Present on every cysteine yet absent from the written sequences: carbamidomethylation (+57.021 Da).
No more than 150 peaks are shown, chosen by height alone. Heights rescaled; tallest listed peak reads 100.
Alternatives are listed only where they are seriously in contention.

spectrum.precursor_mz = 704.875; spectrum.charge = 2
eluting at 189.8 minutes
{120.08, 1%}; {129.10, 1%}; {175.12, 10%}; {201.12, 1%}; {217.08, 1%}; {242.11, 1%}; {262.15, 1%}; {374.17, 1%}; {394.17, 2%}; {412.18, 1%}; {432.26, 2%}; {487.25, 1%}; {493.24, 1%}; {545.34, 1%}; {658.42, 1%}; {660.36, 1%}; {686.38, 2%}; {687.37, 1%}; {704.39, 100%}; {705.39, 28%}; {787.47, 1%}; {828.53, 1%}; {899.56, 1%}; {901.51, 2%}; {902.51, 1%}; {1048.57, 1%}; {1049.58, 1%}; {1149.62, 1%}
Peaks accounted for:
- y1 +R, 175.12
- y2 +S, 262.15
- y4 +GL, 432.26
- y5 +L, 545.34
- y6 +L, 658.42
- y7 +E, 787.47
- y8 +N, 901.51
- y9 +F, 1048.57
- y10 +T, 1149.62
- b3-H2O, 242.11
- int. LS, 201.12
- immonium F, 120.08
- y8 M+1, 902.51
- y9 M+1, 1049.58
Putative peptide: GTTTFNELLGLSR
Estimated confidence: 0.99
Alternative assignments: n/a
Elemental formula: C61H101N17O21
Monoisotopic mass: 1407.7358 Da
Intensity explained: 12%
Taxon: Pseudomonas putida
Measured neutral mass: 1407.735 Da

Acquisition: Derived from Pseudomonas putida KT2440. Proteolytic enzyme: trypsin. Measured on LTQ Orbitrap XL.